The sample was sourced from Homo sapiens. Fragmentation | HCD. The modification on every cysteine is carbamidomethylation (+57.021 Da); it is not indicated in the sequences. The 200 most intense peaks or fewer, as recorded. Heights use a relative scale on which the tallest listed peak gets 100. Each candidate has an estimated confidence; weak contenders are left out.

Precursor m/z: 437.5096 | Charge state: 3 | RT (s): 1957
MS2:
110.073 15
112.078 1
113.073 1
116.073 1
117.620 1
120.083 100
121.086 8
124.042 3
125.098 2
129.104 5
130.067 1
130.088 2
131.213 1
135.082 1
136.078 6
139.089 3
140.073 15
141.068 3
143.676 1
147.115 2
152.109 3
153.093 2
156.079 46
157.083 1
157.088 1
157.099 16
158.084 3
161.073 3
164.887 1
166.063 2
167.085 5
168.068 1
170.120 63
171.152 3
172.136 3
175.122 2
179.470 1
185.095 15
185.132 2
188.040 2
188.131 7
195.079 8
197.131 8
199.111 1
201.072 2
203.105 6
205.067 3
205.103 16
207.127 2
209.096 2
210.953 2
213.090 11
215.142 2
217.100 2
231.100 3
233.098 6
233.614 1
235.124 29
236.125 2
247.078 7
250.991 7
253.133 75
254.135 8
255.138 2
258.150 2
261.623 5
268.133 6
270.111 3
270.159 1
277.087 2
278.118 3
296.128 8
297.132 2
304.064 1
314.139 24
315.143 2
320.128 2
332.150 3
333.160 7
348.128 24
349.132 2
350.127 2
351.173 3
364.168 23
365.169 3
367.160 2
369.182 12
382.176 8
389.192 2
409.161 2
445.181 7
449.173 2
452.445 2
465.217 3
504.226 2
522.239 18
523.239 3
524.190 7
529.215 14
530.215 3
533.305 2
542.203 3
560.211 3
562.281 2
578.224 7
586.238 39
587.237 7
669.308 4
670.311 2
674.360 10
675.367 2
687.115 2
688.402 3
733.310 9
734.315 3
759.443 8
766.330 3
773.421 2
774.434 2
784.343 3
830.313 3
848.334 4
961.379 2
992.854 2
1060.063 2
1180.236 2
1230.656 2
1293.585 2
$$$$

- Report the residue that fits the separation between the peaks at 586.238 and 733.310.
  The gap is 147.072, which matches phenylalanine (F), residue mass 147.068.

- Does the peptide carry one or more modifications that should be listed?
  Yes, the following: oxidation on M8.

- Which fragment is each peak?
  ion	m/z
Imm-H	110.073
Imm-F	120.083
Imm-F iso1	121.086
y1	156.079
y1 iso1	157.083
a2	203.105
internal GM[+15.9949]	205.067
internal TM-CO	205.103
b2-H2O	213.090
b2	231.100
internal TM	233.098
y2-H2O	235.124
internal MD	247.078
y2	253.133
y2 iso1	254.135
y2 iso2	255.138
internal M[+15.9949]E	277.087
b3-H2O	314.139
b3-H2O iso1	315.143
internal DFG	320.128
b3	332.150
internal TMD	348.128
internal TMD iso1	349.132
y3-H2O	364.168
y3-H2O iso1	365.169
y6^2+	367.160
y3	382.176
b4-H2O	445.181
internal TTMD	449.173
y4-CH4SO	465.217
y5-CH4SO	522.239
y5-CH4SO iso1	523.239
y4	529.215
y4 iso1	530.215
b5-H2O	560.211
b5	578.224
y5	586.238
y5 iso1	587.237
y6-CH4SO	669.308
y6-CH4SO iso1	670.311
y6	733.310
y6 iso1	734.315
y7-CH4SO	784.343
y7-H2O	830.313
y7	848.334
y8-H2O	961.379

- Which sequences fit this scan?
  ETTMDFGM[+15.9949]EPH 0.99

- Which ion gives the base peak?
  Ion: Imm-F. m/z: 120.083. Corresponds to the immonium ion of phenylalanine.

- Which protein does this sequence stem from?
  SLAM family member 8 (SLAMF8, Q9P0V8), residues 167 to 177.

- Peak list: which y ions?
  y1, y2, y3, y4, y5, y6 and y7.

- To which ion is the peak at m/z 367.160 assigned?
  The signal at m/z 367.160 is annotated y6^2+: the last 6 residues (FGMEPH), charge 2+.